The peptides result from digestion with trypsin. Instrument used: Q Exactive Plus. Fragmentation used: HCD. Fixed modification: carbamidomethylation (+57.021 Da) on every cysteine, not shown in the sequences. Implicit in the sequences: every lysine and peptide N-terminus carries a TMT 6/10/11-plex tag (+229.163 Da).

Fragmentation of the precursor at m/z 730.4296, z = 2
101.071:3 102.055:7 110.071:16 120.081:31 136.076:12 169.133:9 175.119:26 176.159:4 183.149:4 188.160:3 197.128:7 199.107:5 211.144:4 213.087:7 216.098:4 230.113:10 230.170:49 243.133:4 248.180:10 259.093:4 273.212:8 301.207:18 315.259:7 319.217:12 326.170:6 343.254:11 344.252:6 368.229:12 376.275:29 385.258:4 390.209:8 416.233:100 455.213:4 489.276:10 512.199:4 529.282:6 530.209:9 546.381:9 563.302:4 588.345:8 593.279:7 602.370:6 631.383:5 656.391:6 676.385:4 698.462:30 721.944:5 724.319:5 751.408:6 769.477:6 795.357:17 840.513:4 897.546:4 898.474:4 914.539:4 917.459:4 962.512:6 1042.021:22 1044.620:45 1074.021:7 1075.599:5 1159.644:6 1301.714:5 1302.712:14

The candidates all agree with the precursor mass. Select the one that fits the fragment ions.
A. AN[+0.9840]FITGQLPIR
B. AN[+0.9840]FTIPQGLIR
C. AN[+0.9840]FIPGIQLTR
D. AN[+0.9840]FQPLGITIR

AN[+0.9840]FITGQLPIR, choice A.

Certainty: high, 99%
Interpreted peaks: 101.07 imm. Q | 120.08 imm. F | 175.12 y1 | 230.17 intact tag | 273.21 a1 | 301.21 b1 | 368.23 y3-NH3 | 385.26 y3 | 416.23 b2 | 563.30 b3 | 676.39 b4 | 897.55 y8 | 962.51 b7 | 1044.62 y9 | 1075.60 b8 | 1159.64 y10